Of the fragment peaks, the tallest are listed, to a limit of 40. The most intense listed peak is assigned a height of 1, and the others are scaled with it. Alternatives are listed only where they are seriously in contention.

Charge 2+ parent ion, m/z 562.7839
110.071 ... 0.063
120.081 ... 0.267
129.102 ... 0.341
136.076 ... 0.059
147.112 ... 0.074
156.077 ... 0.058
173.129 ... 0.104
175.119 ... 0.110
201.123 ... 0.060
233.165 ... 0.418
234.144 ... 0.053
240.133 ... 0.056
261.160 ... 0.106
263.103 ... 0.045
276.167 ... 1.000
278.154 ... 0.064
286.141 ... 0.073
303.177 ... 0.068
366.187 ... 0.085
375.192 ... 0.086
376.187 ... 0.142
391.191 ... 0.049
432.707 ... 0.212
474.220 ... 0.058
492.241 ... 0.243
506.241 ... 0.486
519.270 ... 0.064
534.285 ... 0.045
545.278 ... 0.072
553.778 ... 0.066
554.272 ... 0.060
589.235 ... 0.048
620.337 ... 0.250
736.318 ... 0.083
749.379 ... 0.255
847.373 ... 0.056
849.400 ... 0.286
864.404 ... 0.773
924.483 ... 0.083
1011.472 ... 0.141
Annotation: 120.081 is F immonium, 175.119 is y1, 233.165 is a2, 261.160 is b2, 263.103 is int. FD, 276.167 is y2, 366.187 is y6-H2O++, 375.192 is y6++, 376.187 is b3, 391.191 is y3, 432.707 is y7++, 474.220 is int. DEKT, 492.241 is y4, 506.241 is y8++, 553.778 is precursor-H2O++, 554.272 is precursor-NH3++, 620.337 is y5, 749.379 is y6, 847.373 is y7-NH3, 849.400 is b7, 864.404 is y7, 1011.472 is y8
Best candidate: LFDEKTDTR (prob. 99%)
Theoretical neutral mass: 1123.5510 Da
Mass error: +2.0 ppm
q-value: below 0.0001
Order not shown by the fragments: none

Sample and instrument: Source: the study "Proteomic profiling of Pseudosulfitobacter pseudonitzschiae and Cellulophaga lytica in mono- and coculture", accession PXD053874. The study's record names Cellulophaga lytica and Pseudosulfitobacter pseudonitzschiae. The sample: material: cells from agar colonies; medium: RMAR agar (1.2% agar). Enzymatic digestion was performed using trypsin. Mass spectrometer: Orbitrap Exploris 480. Fragmentation method: HCD.